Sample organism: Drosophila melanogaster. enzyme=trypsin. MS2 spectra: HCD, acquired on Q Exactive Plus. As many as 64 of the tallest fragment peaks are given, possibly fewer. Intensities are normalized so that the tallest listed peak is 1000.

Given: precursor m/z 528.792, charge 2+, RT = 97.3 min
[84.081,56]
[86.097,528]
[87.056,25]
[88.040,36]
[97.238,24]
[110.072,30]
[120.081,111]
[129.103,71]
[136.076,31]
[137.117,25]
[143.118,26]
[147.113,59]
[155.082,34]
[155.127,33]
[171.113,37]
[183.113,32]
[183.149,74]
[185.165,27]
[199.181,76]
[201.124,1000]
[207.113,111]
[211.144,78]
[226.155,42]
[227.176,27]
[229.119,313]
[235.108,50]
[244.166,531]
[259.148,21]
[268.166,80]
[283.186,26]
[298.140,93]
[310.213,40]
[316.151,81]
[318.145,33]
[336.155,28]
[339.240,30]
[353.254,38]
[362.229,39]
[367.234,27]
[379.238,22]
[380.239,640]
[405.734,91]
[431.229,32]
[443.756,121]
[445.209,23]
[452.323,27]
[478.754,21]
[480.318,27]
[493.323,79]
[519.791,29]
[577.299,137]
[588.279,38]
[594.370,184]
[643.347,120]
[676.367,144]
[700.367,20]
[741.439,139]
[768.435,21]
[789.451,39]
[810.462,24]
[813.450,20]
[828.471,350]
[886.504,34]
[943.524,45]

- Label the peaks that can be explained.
  86.10 is imm. L/I, 88.04 is a1, 120.08 is imm. F, 137.12 is y1-18, 155.13 is y1, 183.15 is int. IP-28, 201.12 is a2, 207.11 is int. SF-28, 211.14 is int. IP, 229.12 is b2, 235.11 is int. SF, 283.19 is y3, 298.14 is b3-18, 316.15 is b3, 318.15 is int. SFT-18, 336.16 is int. SFT, 362.23 is y4-18, 380.24 is y4, 405.73 is y8-18^2, 445.21 is b4-18, 493.32 is y5, 519.79 is prec-18^2, 594.37 is y6, 741.44 is y7, 810.46 is y8-18, 828.47 is y8

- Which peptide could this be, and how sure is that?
  DLSFTIPAGK(+8.01)
P(correct): 90%
Runners-up: none